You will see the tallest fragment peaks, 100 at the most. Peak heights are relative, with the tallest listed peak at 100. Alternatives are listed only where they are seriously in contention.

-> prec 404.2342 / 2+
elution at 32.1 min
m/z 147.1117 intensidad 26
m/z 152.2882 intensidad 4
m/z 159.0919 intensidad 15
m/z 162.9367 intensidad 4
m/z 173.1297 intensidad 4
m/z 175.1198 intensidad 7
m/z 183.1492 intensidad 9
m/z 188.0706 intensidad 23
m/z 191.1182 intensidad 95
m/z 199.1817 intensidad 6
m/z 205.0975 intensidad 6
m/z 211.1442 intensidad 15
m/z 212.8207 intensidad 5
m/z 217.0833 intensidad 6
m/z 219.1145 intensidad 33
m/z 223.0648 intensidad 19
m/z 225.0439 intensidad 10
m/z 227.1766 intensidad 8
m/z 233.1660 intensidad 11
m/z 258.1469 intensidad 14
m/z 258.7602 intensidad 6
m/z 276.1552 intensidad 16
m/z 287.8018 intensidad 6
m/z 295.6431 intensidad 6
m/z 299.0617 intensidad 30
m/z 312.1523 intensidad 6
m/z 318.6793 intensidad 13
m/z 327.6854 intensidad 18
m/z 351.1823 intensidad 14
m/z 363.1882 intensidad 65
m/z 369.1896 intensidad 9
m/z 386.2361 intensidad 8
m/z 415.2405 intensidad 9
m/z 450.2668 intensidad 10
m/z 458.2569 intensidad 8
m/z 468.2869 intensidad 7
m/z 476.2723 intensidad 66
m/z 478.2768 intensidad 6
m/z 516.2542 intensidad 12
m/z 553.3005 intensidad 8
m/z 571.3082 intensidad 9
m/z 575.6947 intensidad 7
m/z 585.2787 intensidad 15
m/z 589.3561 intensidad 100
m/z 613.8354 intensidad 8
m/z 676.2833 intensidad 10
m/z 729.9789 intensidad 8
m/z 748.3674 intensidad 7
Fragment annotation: 147.1117: y1 +K; 276.1552: y2 +E; 363.1882: y3 +S; 476.2723: y4 +L; 589.3561: y5 +I; 219.1145: b2 +AF; 258.1469: y2-H2O; 458.2569: y4-H2O; 191.1182: a2; 199.1817: internal IL-CO; 217.0833: internal SE; 227.1766: internal IL
Leading candidate: AFILSEK [high, 95%]
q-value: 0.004; Precursor neutral mass: 806.454 Da; Residues the ladder does not order: A1-F2

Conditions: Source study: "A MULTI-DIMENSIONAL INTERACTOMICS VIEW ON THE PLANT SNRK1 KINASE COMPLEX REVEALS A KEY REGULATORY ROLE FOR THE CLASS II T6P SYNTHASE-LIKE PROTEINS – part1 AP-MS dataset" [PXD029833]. The specimen is from Arabidopsis thaliana. Digestion: trypsin.